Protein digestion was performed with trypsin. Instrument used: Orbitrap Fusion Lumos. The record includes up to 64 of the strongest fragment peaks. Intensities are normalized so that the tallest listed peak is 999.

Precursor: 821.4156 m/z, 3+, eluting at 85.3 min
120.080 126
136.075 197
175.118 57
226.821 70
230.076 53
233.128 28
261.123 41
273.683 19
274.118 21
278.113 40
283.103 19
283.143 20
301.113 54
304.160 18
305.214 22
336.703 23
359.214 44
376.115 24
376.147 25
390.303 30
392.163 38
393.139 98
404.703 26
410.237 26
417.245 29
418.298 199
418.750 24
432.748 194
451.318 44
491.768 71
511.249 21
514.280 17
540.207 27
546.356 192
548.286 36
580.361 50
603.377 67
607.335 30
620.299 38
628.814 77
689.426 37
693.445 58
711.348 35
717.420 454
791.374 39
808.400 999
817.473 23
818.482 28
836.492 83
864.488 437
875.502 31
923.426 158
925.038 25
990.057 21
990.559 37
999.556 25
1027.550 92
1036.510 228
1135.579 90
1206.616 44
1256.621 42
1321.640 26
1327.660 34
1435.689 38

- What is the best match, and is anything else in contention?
  * [TMTpro]-LQGNFYNDAVIDPYMLER (prob. 0.99)

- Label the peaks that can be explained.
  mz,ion
120.08,immonium F
136.08,immonium Y
175.12,y(1)
230.08,internal-ND
233.13,internal-PY-CO
261.12,internal-PY
278.11,internal-YN
301.11,internal-NDA
304.16,y(2)
305.21,cleaved tag
376.15,internal-DPY
390.30,a(1)
392.16,internal-PYM
393.14,internal-YND
404.70,y(6) 2+
417.25,y(3)
418.30,b(1)
540.21,internal-FYND
546.36,b(2)
548.29,y(4)
603.38,b(3)
689.43,a(4)
711.35,y(5)
717.42,b(4)
791.37,y(6)-NH3
808.40,y(6)
836.49,a(5)
864.49,b(5)
923.43,y(7)
999.56,a(6)
1027.55,b(6)
1036.51,y(8)
1135.58,y(9)
1206.62,y(10)
1256.62,b(8)
1321.64,y(11)
1327.66,b(9)
1435.69,y(12)

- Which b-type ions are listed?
  b1, b2, b3, b4, b5, b6, b8 and b9.

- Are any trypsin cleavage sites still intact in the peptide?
  There are none.

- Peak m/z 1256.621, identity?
  That's b(8) at m/z 1256.621, in other words the first 8 residues (LQGNFYND), charge 1+.

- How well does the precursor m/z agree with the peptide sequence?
  Theoretical m/z = 821.4164, thus error = -0.9 ppm.